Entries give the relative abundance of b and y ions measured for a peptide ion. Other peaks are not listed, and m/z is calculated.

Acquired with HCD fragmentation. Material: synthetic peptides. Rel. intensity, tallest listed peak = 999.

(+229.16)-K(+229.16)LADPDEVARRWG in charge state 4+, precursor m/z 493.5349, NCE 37
(262.119 m/z, 10) = y2,
(294.218 m/z, 70) = b1(2+),
(350.760 m/z, 70) = b2(2+),
(372.717 m/z, 150) = y6(2+),
(386.278 m/z, 70) = b3(2+),
(418.220 m/z, 30) = y3,
(437.238 m/z, 470) = y7(2+),
(443.792 m/z, 999) = b4(2+),
(492.318 m/z, 20) = b5(2+),
(494.752 m/z, 10) = y8(2+),
(543.278 m/z, 719) = y9(2+),
(549.832 m/z, 340) = b6(2+),
(614.353 m/z, 80) = b7(2+),
(636.310 m/z, 10) = y11(2+),
(663.887 m/z, 20) = b8(2+),
(692.852 m/z, 10) = y12(2+)

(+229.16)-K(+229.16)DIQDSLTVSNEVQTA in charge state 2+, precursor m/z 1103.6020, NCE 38
(191.103 m/z, 41) = y2,
(319.161 m/z, 68) = y3,
(587.428 m/z, 202) = b1,
(680.398 m/z, 999) = b8(2+),
(702.455 m/z, 513) = b2,
(729.932 m/z, 311) = b9(2+),
(773.448 m/z, 270) = b10(2+),
(815.539 m/z, 135) = b3,
(830.470 m/z, 230) = b11(2+),
(894.991 m/z, 270) = b12(2+),
(943.598 m/z, 135) = b4,
(1058.625 m/z, 392) = b5,
(1145.657 m/z, 149) = b6,
(1258.741 m/z, 149) = b7,
(1359.788 m/z, 122) = b8,
(1458.857 m/z, 54) = b9,
(1545.889 m/z, 13) = b10,
(1659.932 m/z, 13) = b11

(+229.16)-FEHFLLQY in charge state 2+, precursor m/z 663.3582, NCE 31
(182.081 m/z, 20) = y1,
(310.140 m/z, 80) = y2,
(377.239 m/z, 10) = b1,
(395.708 m/z, 999) = b4(2+),
(423.224 m/z, 30) = y3,
(452.250 m/z, 819) = b5(2+),
(506.281 m/z, 110) = b2,
(508.792 m/z, 260) = b6(2+),
(572.821 m/z, 140) = b7(2+),
(643.340 m/z, 500) = b3,
(790.409 m/z, 310) = b4,
(903.493 m/z, 310) = b5,
(1016.577 m/z, 160) = b6

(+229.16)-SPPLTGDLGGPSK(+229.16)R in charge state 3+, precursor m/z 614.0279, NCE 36
(175.119 m/z, 97) = y1,
(317.202 m/z, 366) = b1,
(358.734 m/z, 24) = y4(2+),
(387.245 m/z, 24) = y5(2+),
(415.756 m/z, 49) = y6(2+),
(472.298 m/z, 999) = y7(2+),
(558.322 m/z, 49) = y9(2+),
(608.846 m/z, 73) = y10(2+),
(624.392 m/z, 122) = b4,
(665.388 m/z, 73) = y11(2+),
(713.914 m/z, 244) = y12(2+),
(725.440 m/z, 24) = b5,
(762.441 m/z, 779) = y13(2+),
(830.505 m/z, 73) = y6,
(833.482 m/z, 73) = b13(2+),
(897.488 m/z, 366) = b7,
(943.589 m/z, 73) = y7,
(1115.637 m/z, 49) = y9,
(1216.685 m/z, 49) = y10,
(1426.822 m/z, 49) = y12

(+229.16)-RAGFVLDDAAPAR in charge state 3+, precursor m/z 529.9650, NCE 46
(172.108 m/z, 30) = y3(2+),
(175.119 m/z, 999) = y1,
(193.639 m/z, 30) = b1(2+),
(246.156 m/z, 70) = y2,
(257.669 m/z, 50) = b3(2+),
(331.203 m/z, 140) = b4(2+),
(343.209 m/z, 170) = y3,
(380.737 m/z, 110) = b5(2+),
(386.271 m/z, 50) = b1,
(414.246 m/z, 120) = y4,
(437.279 m/z, 50) = b6(2+),
(485.283 m/z, 390) = y5,
(494.793 m/z, 160) = b7(2+),
(514.330 m/z, 40) = b3,
(552.306 m/z, 370) = b8(2+),
(587.825 m/z, 60) = b9(2+),
(600.310 m/z, 170) = y6,
(623.343 m/z, 30) = b10(2+),
(661.398 m/z, 140) = b4,
(715.337 m/z, 100) = y7,
(760.467 m/z, 50) = b5,
(828.421 m/z, 60) = y8

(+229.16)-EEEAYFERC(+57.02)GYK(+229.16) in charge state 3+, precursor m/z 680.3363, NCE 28
(359.213 m/z, 280) = b1,
(376.276 m/z, 589) = y1,
(378.699 m/z, 40) = y4(2+),
(456.750 m/z, 430) = y5(2+),
(488.255 m/z, 330) = b2,
(521.271 m/z, 50) = y6(2+),
(539.339 m/z, 230) = y2,
(594.805 m/z, 70) = y7(2+),
(596.361 m/z, 599) = y3,
(617.298 m/z, 599) = b3,
(642.309 m/z, 220) = b8(2+),
(676.337 m/z, 110) = y8(2+),
(688.335 m/z, 999) = b4,
(711.856 m/z, 460) = y9(2+),
(722.324 m/z, 50) = b9(2+),
(750.835 m/z, 50) = b10(2+),
(756.391 m/z, 669) = y4,
(776.377 m/z, 290) = y10(2+),
(832.367 m/z, 110) = b11(2+),
(840.898 m/z, 400) = y11(2+),
(851.398 m/z, 969) = b5,
(912.492 m/z, 50) = y5,
(998.467 m/z, 290) = b6,
(1041.535 m/z, 30) = y6,
(1127.509 m/z, 250) = b7,
(1188.603 m/z, 40) = y7,
(1351.667 m/z, 50) = y8

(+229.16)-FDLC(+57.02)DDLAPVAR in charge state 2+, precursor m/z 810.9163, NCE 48
(175.119 m/z, 999) = y1,
(246.156 m/z, 130) = y2,
(345.224 m/z, 20) = y3,
(377.239 m/z, 190) = b1,
(442.277 m/z, 250) = y4,
(492.266 m/z, 709) = b2,
(513.314 m/z, 90) = y5,
(605.350 m/z, 220) = b3,
(626.398 m/z, 390) = y6,
(741.425 m/z, 170) = y7,
(765.380 m/z, 60) = b4,
(856.452 m/z, 30) = y8,
(880.407 m/z, 150) = b5,
(995.434 m/z, 490) = b6,
(1108.518 m/z, 60) = b7,
(1129.567 m/z, 60) = y10,
(1179.555 m/z, 30) = b8

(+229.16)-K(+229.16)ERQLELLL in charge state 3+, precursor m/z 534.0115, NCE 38
(132.102 m/z, 120) = y1,
(245.186 m/z, 80) = y2,
(358.739 m/z, 10) = b2(2+),
(436.790 m/z, 20) = b3(2+),
(500.819 m/z, 20) = b4(2+),
(557.361 m/z, 40) = b5(2+),
(621.882 m/z, 999) = b6(2+),
(678.424 m/z, 529) = b7(2+),
(734.966 m/z, 110) = b8(2+),
(1242.757 m/z, 10) = b6

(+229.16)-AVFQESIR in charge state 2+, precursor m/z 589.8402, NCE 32
(175.119 m/z, 999) = y1,
(288.203 m/z, 90) = y2,
(301.207 m/z, 549) = b1,
(316.672 m/z, 10) = y5(2+),
(375.235 m/z, 480) = y3,
(400.276 m/z, 579) = b2,
(504.278 m/z, 80) = y4,
(547.344 m/z, 509) = b3

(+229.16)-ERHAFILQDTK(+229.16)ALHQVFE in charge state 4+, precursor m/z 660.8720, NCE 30
(295.129 m/z, 30) = y2,
(600.017 m/z, 10) = b11(3+),
(612.856 m/z, 10) = b8(2+),
(623.696 m/z, 60) = b12(3+),
(661.391 m/z, 999) = b13(3+),
(670.370 m/z, 30) = b9(2+),
(707.077 m/z, 90) = b14(3+),
(749.764 m/z, 40) = b15(3+)